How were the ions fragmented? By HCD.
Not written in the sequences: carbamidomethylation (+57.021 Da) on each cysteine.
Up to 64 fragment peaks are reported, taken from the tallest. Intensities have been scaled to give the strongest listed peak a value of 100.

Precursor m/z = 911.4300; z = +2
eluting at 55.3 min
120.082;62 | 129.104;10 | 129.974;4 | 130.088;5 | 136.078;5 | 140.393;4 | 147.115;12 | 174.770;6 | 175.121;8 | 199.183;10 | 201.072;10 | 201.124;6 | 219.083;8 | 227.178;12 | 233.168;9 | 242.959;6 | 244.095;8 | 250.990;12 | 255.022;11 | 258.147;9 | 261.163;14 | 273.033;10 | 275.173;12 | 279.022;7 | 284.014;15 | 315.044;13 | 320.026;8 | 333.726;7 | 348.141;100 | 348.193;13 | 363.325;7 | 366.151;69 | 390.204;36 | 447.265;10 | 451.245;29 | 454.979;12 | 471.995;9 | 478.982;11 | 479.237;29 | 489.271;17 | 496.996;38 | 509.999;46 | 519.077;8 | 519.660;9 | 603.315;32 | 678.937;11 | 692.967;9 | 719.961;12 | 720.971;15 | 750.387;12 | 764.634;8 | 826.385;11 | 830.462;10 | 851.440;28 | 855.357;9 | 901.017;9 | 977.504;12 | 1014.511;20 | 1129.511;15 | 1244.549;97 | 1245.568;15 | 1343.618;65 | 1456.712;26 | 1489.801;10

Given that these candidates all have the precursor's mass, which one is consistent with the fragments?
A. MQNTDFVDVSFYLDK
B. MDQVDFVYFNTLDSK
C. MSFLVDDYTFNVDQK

Choose C, MSFLVDDYTFNVDQK.

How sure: 0.99
Matched peaks: y1 147.115; y2 275.173; y3 390.204; y4 489.271; y5 603.315; y6 750.387; y7 851.440; y8 1014.511; y9 1129.511; y10 1244.549; y11 1343.618; y12 1456.712; b2 219.083; b3 366.151; b4 479.237; y1-H2O 129.104; y1-NH3 130.088; y2-NH3 258.147; b2-H2O 201.072; b3-H2O 348.141; a4 451.245; internal-FL-CO 233.168; internal-DQ 244.095; internal-FL 261.163; internal-SFL 348.193; internal-SFLV 447.265; Imm-F 120.082; Imm-Y 136.078